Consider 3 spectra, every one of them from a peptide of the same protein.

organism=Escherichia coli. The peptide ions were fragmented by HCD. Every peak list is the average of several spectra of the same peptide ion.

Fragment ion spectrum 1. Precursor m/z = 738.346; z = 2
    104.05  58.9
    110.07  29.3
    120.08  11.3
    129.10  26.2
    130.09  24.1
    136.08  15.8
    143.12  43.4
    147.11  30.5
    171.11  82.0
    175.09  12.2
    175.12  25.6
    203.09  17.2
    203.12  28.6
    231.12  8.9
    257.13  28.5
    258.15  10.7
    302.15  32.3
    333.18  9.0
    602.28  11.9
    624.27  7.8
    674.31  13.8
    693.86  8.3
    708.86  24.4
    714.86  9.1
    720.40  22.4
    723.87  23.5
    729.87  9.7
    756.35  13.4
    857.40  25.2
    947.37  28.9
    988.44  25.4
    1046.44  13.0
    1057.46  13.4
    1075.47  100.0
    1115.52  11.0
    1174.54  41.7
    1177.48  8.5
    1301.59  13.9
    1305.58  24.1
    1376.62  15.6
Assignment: VAMVSMTGSVSAGEK with a sodium ion in place of a proton (+21.982 Da); the site is not settled
Estimated probability: 99%
Peaks accounted for:
| m/z | ion |
|---|---|
| 1075.47 | y11 |
| 171.11 | b2 |
| 104.05 | imm M |
| 143.12 | a2 |
| 1174.54 | y12 |
| 302.15 | b3 |
| 147.11 | y1 |
| 203.12 | MV-CO internal |
| 129.10 | y1-H2O |
| 988.44 | y10 |
| 857.40 | y9 |
| 130.09 | y1-NH3 |
| 1305.58 | y13 |
| 203.09 | AM internal |
| 1376.62 | y14 |
| 756.35 | y8 |
| 1057.46 | y11-H2O |
| 175.09 | AM-CO internal |
| 258.15 | VSA internal |
| 231.12 | MV internal |

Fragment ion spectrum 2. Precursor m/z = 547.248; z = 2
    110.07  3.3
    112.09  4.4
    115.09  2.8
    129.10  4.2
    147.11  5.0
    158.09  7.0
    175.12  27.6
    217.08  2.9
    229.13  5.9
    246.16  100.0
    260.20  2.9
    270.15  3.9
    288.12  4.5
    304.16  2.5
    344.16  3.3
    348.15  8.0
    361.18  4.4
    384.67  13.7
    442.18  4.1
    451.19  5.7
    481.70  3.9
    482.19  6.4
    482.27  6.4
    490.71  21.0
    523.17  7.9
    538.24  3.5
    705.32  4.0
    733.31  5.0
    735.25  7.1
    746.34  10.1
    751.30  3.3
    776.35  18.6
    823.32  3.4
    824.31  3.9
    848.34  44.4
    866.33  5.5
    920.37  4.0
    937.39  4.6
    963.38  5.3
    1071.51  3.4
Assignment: IPDGQAEDAR, carrying a sodium ion in place of a proton (+21.982 Da) at an undetermined site
Estimated probability: 99%
Peaks accounted for:
| m/z | ion |
|---|---|
| 246.16 | y2 |
| 848.34 | b8 |
| 175.12 | y1 |
| 490.71 | y9²⁺ |
| 746.34 | y7 |
| 348.15 | b3 |
| 158.09 | y1-NH3 |
| 482.19 | y9-NH3²⁺ |
| 229.13 | y2-NH3 |
| 866.33 | y8-NH3 |
| 963.38 | y9-NH3 |
| 733.31 | b7 |
| 361.18 | y3 |
| 112.09 | imm R-NH3 |
| 442.18 | y8²⁺ |
| 705.32 | a7 |
| 481.70 | y9-H2O²⁺ |
| 538.24 | parent-H2O²⁺ |
| 344.16 | y3-NH3 |

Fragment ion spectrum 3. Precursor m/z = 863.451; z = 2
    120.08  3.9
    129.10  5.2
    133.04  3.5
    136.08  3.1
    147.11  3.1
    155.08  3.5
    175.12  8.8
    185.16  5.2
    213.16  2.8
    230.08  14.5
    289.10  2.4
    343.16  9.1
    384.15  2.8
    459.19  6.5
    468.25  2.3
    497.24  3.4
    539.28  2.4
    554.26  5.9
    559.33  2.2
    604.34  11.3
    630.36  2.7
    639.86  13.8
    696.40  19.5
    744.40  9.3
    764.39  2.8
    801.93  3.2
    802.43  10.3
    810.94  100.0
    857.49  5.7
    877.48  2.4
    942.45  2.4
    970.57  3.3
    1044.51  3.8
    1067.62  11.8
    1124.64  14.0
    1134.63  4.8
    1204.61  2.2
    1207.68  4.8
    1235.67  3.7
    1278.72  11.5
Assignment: NDIAM(+57.02)GPLINAAALER
Estimated probability: 99%
Peaks accounted for:
| m/z | ion |
|---|---|
| 230.08 | b2 |
| 1124.64 | y11 |
| 1067.62 | y10 |
| 744.40 | y7 |
| 343.16 | b3 |
| 175.12 | y1 |
| 857.49 | y8 |
| 970.57 | y9 |
| 630.36 | y6 |
| 559.33 | y5 |

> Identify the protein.
Lactaldehyde dehydrogenase (aldA, P25553).

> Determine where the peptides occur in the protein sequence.
IPDGQAEDAR (38-47), VAMVSMTGSVSAGEK (222-236), NDIAMGPLINAAALER (321-336).

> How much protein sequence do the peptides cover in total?
Coverage 9% (41/479 residues).